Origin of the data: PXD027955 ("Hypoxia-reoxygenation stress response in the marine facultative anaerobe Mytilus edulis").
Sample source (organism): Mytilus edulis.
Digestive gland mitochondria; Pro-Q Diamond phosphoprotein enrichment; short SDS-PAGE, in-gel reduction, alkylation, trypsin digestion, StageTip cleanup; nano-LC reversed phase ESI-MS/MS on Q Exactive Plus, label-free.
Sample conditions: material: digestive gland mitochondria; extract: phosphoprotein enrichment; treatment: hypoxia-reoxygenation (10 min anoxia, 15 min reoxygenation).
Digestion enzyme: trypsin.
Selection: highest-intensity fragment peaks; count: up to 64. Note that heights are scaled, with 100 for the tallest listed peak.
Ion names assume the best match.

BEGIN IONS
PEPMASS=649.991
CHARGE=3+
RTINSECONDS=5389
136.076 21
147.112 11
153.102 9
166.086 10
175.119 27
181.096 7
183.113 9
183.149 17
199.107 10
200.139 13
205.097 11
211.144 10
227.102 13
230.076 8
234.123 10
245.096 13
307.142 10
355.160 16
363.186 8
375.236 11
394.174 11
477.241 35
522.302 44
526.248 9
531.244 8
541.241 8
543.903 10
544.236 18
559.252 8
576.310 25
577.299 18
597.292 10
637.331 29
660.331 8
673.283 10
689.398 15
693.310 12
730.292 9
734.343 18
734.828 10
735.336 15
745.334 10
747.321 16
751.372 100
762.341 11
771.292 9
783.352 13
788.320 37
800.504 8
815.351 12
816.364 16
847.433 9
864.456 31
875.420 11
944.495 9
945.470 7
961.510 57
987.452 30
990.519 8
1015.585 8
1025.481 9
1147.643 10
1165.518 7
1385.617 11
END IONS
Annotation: [(175.119, "y1"), (375.236, "y3"), (522.302, "y4"), (637.331, "y5"), (751.372, "y6"), (864.456, "y7"), (961.510, "y8"), (200.139, "b2"), (987.452, "b9"), (734.343, "y6-NH3"), (847.433, "y7-NH3"), (183.113, "b2-NH3"), (355.160, "internal-PEQ"), (559.252, "internal-PEQGF")]
Match: AKPEQGFNDPLNDFTVR (prob. 0.99)
Mods: none
Theoretical neutral mass: 1946.9486 Da
Share of listed intensity explained: 40%
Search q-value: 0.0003
From protein: non-specific serine/threonine protein kinase (MEDL_25752, A0A8S3S4F5)
Protein positions: 28-44
Taxon: Mytilus edulis
Neutral mass: 1946.951 Da